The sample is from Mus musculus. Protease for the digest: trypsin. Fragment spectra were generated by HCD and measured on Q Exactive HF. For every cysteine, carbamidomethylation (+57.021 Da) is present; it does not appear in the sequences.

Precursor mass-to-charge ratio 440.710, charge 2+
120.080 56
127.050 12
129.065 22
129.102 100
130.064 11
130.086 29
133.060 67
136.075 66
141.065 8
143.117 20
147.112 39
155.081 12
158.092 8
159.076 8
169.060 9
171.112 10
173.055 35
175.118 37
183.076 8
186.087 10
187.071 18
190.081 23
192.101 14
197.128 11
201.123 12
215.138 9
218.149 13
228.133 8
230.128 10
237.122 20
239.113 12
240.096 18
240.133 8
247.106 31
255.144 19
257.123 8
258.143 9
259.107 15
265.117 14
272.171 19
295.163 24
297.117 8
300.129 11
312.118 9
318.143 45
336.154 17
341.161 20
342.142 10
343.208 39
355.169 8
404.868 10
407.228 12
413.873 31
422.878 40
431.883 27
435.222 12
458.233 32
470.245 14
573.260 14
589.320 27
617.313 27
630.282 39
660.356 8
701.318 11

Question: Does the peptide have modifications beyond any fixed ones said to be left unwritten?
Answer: No, none to report.

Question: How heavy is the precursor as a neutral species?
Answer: Subtract 1.00728 from the m/z and multiply the result by 2: 879.405 Da.

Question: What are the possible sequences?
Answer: YTAVQQGN (very strong)

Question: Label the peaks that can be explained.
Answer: 133.060 -> y1+, 190.081 -> y2+, 318.143 -> y3+, 265.117 -> b2+, 336.154 -> b3+, 435.222 -> b4+, 173.055 -> y2-NH3+, 300.129 -> y3-H2O+, 247.106 -> b2-H2O+, 237.122 -> a2+, 407.228 -> a4+, 136.075 -> imm Y